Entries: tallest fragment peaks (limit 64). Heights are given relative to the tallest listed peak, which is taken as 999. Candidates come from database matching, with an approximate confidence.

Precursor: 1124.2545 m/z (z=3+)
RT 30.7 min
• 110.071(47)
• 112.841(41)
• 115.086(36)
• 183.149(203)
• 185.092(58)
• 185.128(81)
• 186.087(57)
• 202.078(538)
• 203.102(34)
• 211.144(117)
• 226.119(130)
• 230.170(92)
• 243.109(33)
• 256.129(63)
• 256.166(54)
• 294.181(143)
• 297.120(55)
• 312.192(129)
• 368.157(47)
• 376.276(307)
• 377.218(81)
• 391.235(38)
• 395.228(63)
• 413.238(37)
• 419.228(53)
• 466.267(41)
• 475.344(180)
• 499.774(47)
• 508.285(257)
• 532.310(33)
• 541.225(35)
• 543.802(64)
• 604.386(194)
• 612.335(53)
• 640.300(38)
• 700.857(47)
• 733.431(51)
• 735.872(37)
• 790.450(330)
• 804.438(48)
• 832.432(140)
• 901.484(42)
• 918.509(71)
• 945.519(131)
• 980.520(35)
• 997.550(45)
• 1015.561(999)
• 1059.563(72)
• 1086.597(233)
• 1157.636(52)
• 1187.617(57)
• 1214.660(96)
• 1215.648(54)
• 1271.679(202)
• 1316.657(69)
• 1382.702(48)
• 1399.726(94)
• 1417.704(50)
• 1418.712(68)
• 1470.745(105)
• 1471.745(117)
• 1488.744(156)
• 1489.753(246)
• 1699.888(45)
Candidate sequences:
1) IAAYIYHINQESSPITVAQGGAAPQGEEVK[+229.1629] (99%)
Error: +0.3 ppm; Share of listed intensity explained: 71%; Observed mass: 3369.742 Da; Order taken from the database: I1-A2, Y6-H7, S12-A18
Ion assignments:
imm(H): 110.07
int. PI-CO: 183.15
int. SP: 185.09
b2+: 185.13
int. QG: 186.09
int. PI: 211.14
int. PQ: 226.12
whole tag: 230.17
int. NQ: 243.11
b3+: 256.17
y3-NH3++: 294.18
int. PIT: 312.19
y1+: 376.28
a4+: 391.24
b4+: 419.23
y2+: 475.34
y7-NH3++: 499.77
y7++: 508.29
b5+: 532.31
int. PQGEE: 541.23
y8++: 543.80
y3+: 604.39
y4+: 733.43
y5+: 790.45
a7+: 804.44
b7+: 832.43
y6-NH3+: 901.48
y6+: 918.51
b8+: 945.52
y7-H2O+: 997.55
y7+: 1015.56
b9+: 1059.56
y8+: 1086.60
y9+: 1157.64
b10+: 1187.62
y10+: 1214.66
y11+: 1271.68
b11+: 1316.66
y12-NH3+: 1382.70
y12+: 1399.73

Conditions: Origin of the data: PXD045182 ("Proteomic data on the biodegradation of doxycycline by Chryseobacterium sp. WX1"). The sample originates from Chryseobacterium sp. P567. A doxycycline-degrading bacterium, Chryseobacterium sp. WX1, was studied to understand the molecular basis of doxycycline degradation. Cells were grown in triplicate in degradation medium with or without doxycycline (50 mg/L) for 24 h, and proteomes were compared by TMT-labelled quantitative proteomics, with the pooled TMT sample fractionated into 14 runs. The sample: strain: WX1; material: cells; time: 24 h; medium: doxycycline degradation medium. Proteolysis was carried out with trypsin. MS2 spectra: HCD, acquired on Orbitrap Exploris 480.